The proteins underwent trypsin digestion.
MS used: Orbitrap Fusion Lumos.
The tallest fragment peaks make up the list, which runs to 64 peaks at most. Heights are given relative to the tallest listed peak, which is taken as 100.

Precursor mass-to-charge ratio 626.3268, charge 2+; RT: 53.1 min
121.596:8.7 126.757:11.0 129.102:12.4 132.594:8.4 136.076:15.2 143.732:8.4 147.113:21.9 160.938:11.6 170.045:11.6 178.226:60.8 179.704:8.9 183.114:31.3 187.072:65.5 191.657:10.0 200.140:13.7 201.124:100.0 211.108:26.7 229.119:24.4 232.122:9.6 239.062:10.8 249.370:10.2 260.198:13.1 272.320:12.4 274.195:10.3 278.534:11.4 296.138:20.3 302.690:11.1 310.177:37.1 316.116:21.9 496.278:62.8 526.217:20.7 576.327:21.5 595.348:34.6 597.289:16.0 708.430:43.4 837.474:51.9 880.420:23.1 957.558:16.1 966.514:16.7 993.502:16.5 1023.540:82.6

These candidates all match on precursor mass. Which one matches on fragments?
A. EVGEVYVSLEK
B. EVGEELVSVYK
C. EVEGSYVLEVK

Candidate B, EVGEELVSVYK. b and y ions matched to peaks: 5 for A, 9 for B and 4 for C.

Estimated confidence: 0.99
Explained peaks: 129.102 = y1-H2O | 136.076 = Imm-Y | 147.113 = y1 | 187.072 = int(GE) | 201.124 = a2 | 211.108 = b2-H2O | 229.119 = b2 | 310.177 = y2 | 316.116 = int(GEE) | 496.278 = y4 | 526.217 = b5-H2O | 595.348 = y5 | 708.430 = y6 | 837.474 = y7 | 966.514 = y8 | 1023.540 = y9